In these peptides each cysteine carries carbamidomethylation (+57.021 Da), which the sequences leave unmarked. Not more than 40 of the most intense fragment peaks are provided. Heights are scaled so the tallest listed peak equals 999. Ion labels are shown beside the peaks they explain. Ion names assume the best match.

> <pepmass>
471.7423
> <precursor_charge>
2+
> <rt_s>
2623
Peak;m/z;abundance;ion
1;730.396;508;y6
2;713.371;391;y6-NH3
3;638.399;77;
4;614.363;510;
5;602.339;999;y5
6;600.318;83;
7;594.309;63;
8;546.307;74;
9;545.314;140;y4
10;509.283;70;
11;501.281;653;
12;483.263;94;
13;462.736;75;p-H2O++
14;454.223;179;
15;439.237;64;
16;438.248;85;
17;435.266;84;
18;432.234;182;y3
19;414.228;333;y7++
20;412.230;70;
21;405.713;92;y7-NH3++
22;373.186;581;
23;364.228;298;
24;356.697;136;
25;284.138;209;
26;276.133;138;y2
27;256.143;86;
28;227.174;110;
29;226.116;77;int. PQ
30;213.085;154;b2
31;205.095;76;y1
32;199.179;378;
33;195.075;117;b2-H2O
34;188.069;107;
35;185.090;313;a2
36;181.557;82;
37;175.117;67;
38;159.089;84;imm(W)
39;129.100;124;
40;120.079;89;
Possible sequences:
1. DPQGIRAW (0.99)
Modifications: none | Molecular formula: C42H63N13O12 | Error: -2.0 ppm | Intensity explained: 46% | Cleavages seen: 7 of 7 | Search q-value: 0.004 | Taxon: Homo sapiens | Precursor neutral mass: 941.470 Da | Order not fixed by the main ion series: none

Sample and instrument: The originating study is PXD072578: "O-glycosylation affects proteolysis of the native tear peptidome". Sampled organism(s): Homo sapiens. Tear proteins reduced (DTT) and alkylated (IAA), passed through 10 kDa filter; filtrate peptides desalted on Strata-X SPE; nanoLC on Ultimate3000 with Orbitrap Eclipse, HCD-product-dependent ETD/EThcD; Byonic search. Conditions of this sample: material: tear fluid; extract: endogenous peptides (10 kDa filtrate). No protease digestion was performed before the peptides were measured. MS2 spectra: HCD, acquired on Orbitrap Eclipse.